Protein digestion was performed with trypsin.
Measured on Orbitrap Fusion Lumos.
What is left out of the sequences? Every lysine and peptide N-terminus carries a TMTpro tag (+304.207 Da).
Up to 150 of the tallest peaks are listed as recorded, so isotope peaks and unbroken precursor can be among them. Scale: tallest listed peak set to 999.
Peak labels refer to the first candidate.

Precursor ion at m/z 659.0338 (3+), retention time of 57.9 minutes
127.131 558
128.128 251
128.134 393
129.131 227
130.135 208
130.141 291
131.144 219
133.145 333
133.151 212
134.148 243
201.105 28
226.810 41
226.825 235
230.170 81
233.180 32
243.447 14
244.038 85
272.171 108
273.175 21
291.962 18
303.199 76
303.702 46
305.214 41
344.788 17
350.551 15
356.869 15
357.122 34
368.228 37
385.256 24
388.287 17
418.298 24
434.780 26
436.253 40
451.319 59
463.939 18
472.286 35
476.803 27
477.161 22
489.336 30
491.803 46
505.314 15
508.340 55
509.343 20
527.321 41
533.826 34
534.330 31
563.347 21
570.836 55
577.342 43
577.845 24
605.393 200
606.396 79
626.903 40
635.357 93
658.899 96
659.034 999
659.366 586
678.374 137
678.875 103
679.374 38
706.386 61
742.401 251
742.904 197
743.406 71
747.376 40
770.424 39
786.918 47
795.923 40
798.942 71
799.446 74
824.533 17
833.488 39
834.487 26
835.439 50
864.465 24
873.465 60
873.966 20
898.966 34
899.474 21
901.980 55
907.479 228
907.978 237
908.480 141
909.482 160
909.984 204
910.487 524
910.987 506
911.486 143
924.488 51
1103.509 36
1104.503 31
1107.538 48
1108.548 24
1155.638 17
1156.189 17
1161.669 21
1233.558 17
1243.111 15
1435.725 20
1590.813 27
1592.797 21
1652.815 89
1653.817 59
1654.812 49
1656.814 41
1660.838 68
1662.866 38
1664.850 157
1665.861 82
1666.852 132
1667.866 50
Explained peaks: reporter ion 127.131, reporter ion 128.128, reporter ion 128.134, reporter ion 129.131, reporter ion 130.135, reporter ion 130.141, reporter ion 131.144, reporter ion 133.145, reporter ion 133.151, reporter ion 134.148, whole tag 305.214, y3-NH3 368.228, y3 385.256, b2 2+ 434.780, b1 436.253, y4 472.286, b3 2+ 491.803, b4 2+ 527.321, b5 2+ 570.836, b6 2+ 635.357, precursor 3+ 659.034, precursor 3+ 13C 659.366, y6 706.386, y11 2+ 770.424, b9-H2O 2+ 786.918, b9 2+ 795.923, y10 1107.538, y10 13C 1108.548
Interpretation: MKNASEFSSPLR (90%)
Source protein: Putative hydrolase (Bd0963, Q6MP97) | Location: 19-30 | Organism: Bdellovibrio bacteriovorus | Measured neutral mass: 1974.080 Da | Residues the ladder does not order: F7-S8, P10-R12